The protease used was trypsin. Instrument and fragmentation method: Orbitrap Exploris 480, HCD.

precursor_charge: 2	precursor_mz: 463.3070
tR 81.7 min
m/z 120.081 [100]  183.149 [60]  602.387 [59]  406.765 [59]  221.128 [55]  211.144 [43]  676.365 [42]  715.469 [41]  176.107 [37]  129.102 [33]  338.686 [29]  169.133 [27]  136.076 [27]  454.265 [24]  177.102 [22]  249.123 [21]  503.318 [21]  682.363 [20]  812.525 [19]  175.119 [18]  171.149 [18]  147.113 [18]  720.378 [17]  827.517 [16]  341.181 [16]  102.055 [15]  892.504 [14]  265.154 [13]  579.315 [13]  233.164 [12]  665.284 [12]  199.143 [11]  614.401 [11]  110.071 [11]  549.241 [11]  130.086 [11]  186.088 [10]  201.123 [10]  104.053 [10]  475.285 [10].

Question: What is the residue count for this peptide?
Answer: The peptide is 9 residues long.

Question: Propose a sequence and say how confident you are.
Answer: {"LPIVALTAK": "high, 99%"}

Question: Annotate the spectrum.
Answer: y1 at 147.11, y5 at 503.32, y6 at 602.39, y7 at 715.47, y8 at 812.53, y8^2 at 406.77, b2 at 211.14, y1-18 at 129.10, y1-17 at 130.09, y2-17 at 201.12, a2 at 183.15

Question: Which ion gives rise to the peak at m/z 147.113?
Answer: m/z 147.113 is assigned as y1, that is, the last residue (K), charge 1+.

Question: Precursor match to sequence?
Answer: The m/z should be 463.3077 in theory, so the error is -1.5 ppm.

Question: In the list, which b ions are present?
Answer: b2.

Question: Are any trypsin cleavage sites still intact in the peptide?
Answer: Zero.